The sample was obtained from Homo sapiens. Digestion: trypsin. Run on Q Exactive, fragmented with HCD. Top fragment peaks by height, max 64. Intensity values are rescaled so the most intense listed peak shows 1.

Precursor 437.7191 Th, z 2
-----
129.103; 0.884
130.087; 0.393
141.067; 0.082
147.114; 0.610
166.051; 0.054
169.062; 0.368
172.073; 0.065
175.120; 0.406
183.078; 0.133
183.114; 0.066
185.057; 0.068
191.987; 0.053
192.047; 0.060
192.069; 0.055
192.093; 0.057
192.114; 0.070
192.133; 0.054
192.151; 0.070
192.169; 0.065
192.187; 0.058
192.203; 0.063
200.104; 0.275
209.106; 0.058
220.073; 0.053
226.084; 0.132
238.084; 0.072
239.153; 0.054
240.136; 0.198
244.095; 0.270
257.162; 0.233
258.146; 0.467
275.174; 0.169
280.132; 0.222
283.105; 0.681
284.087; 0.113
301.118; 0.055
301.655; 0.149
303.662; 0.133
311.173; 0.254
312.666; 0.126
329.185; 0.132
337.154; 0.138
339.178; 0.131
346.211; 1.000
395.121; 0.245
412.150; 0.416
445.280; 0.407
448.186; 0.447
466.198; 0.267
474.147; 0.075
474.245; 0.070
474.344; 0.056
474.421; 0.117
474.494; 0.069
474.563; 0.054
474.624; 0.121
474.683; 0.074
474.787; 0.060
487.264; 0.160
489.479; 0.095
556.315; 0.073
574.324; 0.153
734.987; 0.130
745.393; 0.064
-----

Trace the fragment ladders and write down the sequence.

A precursor at m/z 437.7191 with charge 2+ means a neutral mass of 873.424 Da.

From a start of water plus a proton (19.018), the y ions read from the C-terminal end:
y1 147.114: +128.096 = K
y2 275.174: +128.060 = Q
y3 346.211: +71.037 = A
y4 445.280: +99.069 = V
y5 574.324: +129.044 = E
y7 745.393: +171.069 = a gap that may be G + N (this step gives no order)
Delta mass, final y ion to intact peptide (MH+): 129.04 = E

Sequence with mass gaps: E<gap 171.069>EVAQK.

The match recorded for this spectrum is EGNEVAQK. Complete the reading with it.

171.069 Da is GN, whose residues add up to 171.064.
The whole peptide comes to 873.419 Da, against 873.424 measured.

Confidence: 0.99
Annotated peaks: y_1 at 147.114 | y_2 at 275.174 | y_3 at 346.211 | y_4 at 445.280 | y_5 at 574.324 | y_7 at 745.393 | b_3 at 301.118 | y_1-H2O at 129.103 | y_1-NH3 at 130.087 | y_2-H2O at 257.162 | y_2-NH3 at 258.146 | y_3-NH3 at 329.185 | y_5-H2O at 556.315 | b_2-H2O at 169.062 | b_3-H2O at 283.105 | b_3-NH3 at 284.087 | b_4-H2O at 412.150 | internal GN at 172.073 | internal AQ at 200.104 | internal NE-H2O at 226.084 | internal NE at 244.095